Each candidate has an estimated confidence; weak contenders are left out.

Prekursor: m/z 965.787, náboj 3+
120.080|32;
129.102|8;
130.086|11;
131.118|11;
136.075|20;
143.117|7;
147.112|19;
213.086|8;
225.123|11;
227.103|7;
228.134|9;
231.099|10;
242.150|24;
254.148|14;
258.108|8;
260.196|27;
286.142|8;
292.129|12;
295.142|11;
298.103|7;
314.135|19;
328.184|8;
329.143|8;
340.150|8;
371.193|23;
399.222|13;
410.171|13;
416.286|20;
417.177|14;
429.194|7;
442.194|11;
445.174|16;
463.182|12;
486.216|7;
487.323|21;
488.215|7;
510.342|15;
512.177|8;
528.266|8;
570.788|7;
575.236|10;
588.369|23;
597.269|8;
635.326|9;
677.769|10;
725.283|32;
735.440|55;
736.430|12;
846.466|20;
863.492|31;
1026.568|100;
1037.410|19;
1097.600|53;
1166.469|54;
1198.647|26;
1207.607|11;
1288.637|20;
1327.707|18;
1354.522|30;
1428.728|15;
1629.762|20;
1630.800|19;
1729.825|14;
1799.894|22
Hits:
1) EN(+0.98)AFFDPNTEMGLTETAYQFTAGVLK - good
Elemental formula: C130H191N29O44S
Calculated mass: 2894.3320 Da
Matched intensity: 65%
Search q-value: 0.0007
Observed mass: 2894.339 Da
Marked peaks: 120.080 [imm(F)], 129.102 [y1-H2O], 130.086 [y1-NH3], 136.075 [imm(Y)], 147.112 [y1], 213.086 [internal-DP], 228.134 [internal-AGV], 231.099 [internal-TE], 260.196 [y2], 292.129 [internal-YQ], 295.142 [internal-FF], 298.103 [b3-H2O], 410.171 [internal-FFD], 416.286 [y4], 442.194 [internal-PNTE], 445.174 [b4-H2O], 463.182 [b4], 487.323 [y5], 588.369 [y6], 725.283 [b6], 735.440 [y7], 846.466 [y8-NH3], 863.492 [y8], 1026.568 [y9], 1037.410 [b9], 1097.600 [y10], 1166.469 [b10], 1198.647 [y11], 1327.707 [y12], 1354.522 [b12], 1428.728 [y13]

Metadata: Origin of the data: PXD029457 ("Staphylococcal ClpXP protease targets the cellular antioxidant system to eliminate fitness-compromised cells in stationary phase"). Taxonomy: Staphylococcus aureus. Digestion: trypsin. MS used: Orbitrap Fusion Lumos.